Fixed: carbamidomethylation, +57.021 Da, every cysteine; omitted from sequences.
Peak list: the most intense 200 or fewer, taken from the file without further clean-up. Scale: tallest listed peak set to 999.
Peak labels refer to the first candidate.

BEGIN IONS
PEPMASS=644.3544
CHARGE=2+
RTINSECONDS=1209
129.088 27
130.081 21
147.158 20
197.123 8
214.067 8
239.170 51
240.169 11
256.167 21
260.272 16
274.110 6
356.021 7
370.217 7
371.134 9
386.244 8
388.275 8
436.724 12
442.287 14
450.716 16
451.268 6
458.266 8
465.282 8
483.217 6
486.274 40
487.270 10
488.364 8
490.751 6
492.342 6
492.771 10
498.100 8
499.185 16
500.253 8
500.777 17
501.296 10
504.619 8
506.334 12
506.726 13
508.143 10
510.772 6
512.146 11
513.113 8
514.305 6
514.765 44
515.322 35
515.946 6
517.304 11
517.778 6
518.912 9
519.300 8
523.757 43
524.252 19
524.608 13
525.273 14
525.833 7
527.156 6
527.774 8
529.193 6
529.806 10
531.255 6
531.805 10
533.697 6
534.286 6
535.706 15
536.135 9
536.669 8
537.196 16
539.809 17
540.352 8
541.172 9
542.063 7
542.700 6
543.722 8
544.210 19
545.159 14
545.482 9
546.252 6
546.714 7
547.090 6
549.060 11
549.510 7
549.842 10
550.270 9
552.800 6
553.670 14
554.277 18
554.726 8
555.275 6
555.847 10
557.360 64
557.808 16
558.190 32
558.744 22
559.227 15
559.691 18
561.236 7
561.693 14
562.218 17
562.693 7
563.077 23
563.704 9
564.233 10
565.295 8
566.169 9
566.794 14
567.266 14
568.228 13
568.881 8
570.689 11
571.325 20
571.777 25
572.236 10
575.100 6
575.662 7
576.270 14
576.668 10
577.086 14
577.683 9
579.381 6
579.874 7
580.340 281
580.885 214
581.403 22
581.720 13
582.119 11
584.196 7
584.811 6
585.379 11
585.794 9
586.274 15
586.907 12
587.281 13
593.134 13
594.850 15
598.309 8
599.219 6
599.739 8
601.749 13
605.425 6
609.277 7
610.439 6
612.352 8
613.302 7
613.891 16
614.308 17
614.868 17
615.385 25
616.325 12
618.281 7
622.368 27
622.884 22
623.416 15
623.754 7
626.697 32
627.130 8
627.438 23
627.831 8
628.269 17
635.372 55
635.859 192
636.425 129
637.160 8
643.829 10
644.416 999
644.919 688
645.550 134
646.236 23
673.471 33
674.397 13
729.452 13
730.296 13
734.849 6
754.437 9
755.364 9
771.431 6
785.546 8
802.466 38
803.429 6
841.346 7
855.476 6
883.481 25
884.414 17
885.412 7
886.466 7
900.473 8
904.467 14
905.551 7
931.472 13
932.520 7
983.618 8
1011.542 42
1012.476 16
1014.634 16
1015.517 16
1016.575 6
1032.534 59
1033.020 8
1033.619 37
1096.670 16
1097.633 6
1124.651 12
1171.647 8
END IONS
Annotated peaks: 517.304 y4, 802.466 y6 +ER, 931.472 y7 +E, 1032.534 y8 +T, 256.167 b2 +VR, 486.274 b4 +TE, 771.431 b6 +ER, 900.473 b7 +E, 450.716 b7²⁺, 514.765 b8²⁺ +Q, 571.325 b9²⁺ +I, 1015.517 y8-NH3, 1171.647 y9-NH3, 598.309 b5-NH3, 635.372 p-H2O²⁺, 635.859 p-NH3²⁺, 487.270 b4 iso1
Peptide matches:
1) VRTEEREQIK (0.80)
2) other (0.20)

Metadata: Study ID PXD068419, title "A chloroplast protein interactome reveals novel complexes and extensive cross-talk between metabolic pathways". Organism of origin: Chlamydomonas reinhardtii. Affinity purification-mass spectrometry of Venus-3xFLAG-tagged chloroplast proteins in Chlamydomonas reinhardtii was used to map chloroplast protein-protein interactions. Each tagged bait line was purified twice from independently grown cultures, and co-purifying proteins were identified by LC-MS/MS. Experimental condition: material: cells; genotype: expressing Venus-3xFLAG-tagged chloroplast protein; treatment: anti-FLAG affinity purification; medium: TP medium, air bubbling, 150 umol photons m-2 s-1 light; extract: FLAG pull-down eluate, in-gel tryptic digest. The protease used was trypsin. The instrument was Orbitrap Fusion Lumos.